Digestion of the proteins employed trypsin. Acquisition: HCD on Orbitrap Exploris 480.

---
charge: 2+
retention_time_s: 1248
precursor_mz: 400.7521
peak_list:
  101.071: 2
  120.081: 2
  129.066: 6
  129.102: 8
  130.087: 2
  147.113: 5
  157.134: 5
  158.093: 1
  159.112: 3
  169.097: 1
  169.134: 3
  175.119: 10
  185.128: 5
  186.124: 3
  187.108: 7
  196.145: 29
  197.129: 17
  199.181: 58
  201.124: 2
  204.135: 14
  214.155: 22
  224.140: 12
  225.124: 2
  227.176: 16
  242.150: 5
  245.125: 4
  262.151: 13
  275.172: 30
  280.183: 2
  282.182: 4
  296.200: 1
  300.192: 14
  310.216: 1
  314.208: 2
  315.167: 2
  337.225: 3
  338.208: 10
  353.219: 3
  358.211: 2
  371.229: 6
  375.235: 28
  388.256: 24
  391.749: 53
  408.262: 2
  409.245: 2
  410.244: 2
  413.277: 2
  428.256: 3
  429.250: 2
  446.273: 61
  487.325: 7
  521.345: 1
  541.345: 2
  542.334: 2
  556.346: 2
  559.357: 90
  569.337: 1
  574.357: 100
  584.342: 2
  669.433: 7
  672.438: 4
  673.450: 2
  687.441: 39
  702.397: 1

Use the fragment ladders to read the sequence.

The precursor m/z of 400.7521 at charge 2+ translates to a neutral mass of 799.490 Da.

Start at 19.018 (water plus a proton) and follow the y series from the C-terminus:
y1 175.119: +156.101 = R
y2 262.151: +87.032 = S
y3 375.235: +113.084 = L/I
y4 446.273: +71.038 = A
y5 559.357: +113.084 = L/I
y6 672.438: +113.081 = L/I
From the final y ion to the whole peptide (MH+): 128.06 = Q

The assignment is QILALSR, and calculation gives its mass as 799.492 Da. The masses do not tell L from I, so that choice is not read from the ladders.

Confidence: 99%
Assigned peaks: a1 (101.071) | internal-LA-CO (157.134) | y1-NH3 (158.093) | y1 (175.119) | internal-LA (185.128) | internal-IL-CO (199.181) | internal-LS (201.124) | a2 (214.155) | b2-H2O (224.140) | b2-NH3 (225.124) | internal-IL (227.176) | b2 (242.150) | y2-NH3 (245.125) | y2 (262.151) | y5++ (280.183) | b3-H2O (337.225) | b3-NH3 (338.208) | y3-NH3 (358.211) | y3 (375.235) | p-H2O++ (391.749) | b4-H2O (408.262) | b4-NH3 (409.245) | y4-NH3 (429.250) | y4 (446.273) | b5-H2O (521.345) | y5-H2O (541.345) | y5-NH3 (542.334) | y5 (559.357) | y6 (672.438)